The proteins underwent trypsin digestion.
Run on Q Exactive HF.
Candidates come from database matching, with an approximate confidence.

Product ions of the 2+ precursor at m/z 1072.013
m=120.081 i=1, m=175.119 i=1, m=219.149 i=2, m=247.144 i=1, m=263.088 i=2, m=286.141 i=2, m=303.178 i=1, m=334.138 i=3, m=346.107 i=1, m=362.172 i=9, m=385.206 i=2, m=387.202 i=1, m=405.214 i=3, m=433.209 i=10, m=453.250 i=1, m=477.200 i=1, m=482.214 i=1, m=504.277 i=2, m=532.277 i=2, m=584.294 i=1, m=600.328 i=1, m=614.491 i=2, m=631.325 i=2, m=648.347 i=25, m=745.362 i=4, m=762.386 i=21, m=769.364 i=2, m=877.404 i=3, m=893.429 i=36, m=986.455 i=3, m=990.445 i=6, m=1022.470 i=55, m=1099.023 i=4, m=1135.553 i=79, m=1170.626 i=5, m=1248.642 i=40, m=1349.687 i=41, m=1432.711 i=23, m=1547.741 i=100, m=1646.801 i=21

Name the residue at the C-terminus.
That is arginine (R).

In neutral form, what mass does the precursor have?
The calculation (m/z − 1.00728) × 2 returns 2142.011 Da.

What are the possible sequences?
VFDAVDM[Oxidation]TLLEMNPFTQR (confident)

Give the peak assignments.
175.119 -> y(1)+; 303.178 -> y(2)+; 648.347 -> y(5)+; 762.386 -> y(6)+; 893.429 -> y(7)+; 1022.470 -> y(8)+; 1135.553 -> y(9)+; 1248.642 -> y(10)+; 1349.687 -> y(11)+; 247.144 -> b(2)+; 362.172 -> b(3)+; 433.209 -> b(4)+; 532.277 -> b(5)+; 387.202 -> y(3)-NH3+; 631.325 -> y(5)-NH3+; 745.362 -> y(6)-NH3+; 219.149 -> a(2)+; 405.214 -> a(4)+; 286.141 -> int(DAV); 334.138 -> int(FDA); 477.200 -> int(DM[Oxidation]TL); 120.081 -> Imm-F

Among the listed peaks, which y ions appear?
y1, y2, y5, y6, y7, y8, y9, y10 and y11.

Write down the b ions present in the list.
b2, b3, b4 and b5.

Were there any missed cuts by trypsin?
No.